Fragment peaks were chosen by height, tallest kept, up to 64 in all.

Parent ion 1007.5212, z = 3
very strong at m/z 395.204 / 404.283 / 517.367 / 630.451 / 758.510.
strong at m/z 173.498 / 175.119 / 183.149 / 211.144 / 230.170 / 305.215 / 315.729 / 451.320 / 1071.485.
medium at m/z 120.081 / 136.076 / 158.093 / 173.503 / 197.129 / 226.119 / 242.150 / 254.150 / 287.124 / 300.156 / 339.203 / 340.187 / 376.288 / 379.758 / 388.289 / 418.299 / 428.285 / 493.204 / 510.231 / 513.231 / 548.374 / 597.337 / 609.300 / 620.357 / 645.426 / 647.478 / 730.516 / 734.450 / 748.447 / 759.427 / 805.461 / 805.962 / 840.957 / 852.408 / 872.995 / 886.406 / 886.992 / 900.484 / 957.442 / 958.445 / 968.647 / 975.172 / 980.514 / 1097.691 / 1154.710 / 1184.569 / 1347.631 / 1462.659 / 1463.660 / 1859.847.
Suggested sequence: (tmtpro)-VILQPLEGIM(ox)GSDYINANYVDGYR (confidence 99%)
PTMs: a TMTpro tag on the N-terminus and oxidation on M10; Monoisotopic mass: 3019.5286 Da; Neutral mass: 3019.542 Da
Fragment assignments: 175.119 (y1), 395.204 (y3), 510.231 (y4), 609.300 (y5), 886.406 (y7), 957.442 (y8), 1071.485 (y9), 1184.569 (y10), 1347.631 (y11), 1462.659 (y12), 404.283 (b1), 517.367 (b2), 630.451 (b3), 758.510 (b4), 968.647 (b6), 1097.691 (b7), 1154.710 (b8), 158.093 (y1-NH3), 493.204 (y4-NH3), 1859.847 (y17-CH4SO), 376.288 (a1), 730.516 (a4), 183.149 (PL-CO internal), 211.144 (PL internal), 226.119 (QP internal), 242.150 (LQ internal), 300.156 (LEG internal), 339.203 (LQP internal), 340.187 (PLE internal), 136.076 (imm. Y), 305.215 (cleaved tag), 958.445 (y8 iso1), 1463.660 (y12 iso1)

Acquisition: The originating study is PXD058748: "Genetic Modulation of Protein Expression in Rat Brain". Origin (species): Rattus norvegicus. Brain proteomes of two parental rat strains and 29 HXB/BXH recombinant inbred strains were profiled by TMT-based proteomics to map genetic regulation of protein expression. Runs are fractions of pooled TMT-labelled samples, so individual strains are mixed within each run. The digestion used trypsin. Instrument used: Orbitrap Fusion. Fragmentation used: HCD.